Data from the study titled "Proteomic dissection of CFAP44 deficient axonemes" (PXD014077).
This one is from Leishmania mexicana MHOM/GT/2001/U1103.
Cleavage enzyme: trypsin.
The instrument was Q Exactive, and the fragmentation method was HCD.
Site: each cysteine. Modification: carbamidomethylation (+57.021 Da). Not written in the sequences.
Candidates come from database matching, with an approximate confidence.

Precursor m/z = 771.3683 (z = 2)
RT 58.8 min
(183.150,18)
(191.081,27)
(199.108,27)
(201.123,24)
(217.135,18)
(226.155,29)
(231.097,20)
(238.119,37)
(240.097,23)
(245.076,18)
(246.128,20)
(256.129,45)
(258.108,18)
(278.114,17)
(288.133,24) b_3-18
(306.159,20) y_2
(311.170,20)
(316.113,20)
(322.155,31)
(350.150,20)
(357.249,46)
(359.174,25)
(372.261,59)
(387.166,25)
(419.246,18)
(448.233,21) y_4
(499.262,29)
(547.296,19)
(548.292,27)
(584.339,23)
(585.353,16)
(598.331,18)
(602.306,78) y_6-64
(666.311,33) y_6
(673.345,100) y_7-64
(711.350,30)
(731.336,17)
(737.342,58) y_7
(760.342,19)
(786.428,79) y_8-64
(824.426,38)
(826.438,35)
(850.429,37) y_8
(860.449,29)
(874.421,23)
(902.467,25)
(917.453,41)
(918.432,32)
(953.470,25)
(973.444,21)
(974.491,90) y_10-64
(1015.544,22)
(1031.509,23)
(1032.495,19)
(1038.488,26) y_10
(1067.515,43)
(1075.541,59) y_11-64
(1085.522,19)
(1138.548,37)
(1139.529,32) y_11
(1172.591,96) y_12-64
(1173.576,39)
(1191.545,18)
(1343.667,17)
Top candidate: GTFPTGMLAAM[Oxidation]AAMR (prob. 85%); alternatively other (prob. 15%)
Theoretical neutral mass: 1540.7200 Da
Explained intensity: 37%
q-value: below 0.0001
From protein: Mitochondrial phosphate transporter (LMXM_34_4430, E9B6X2)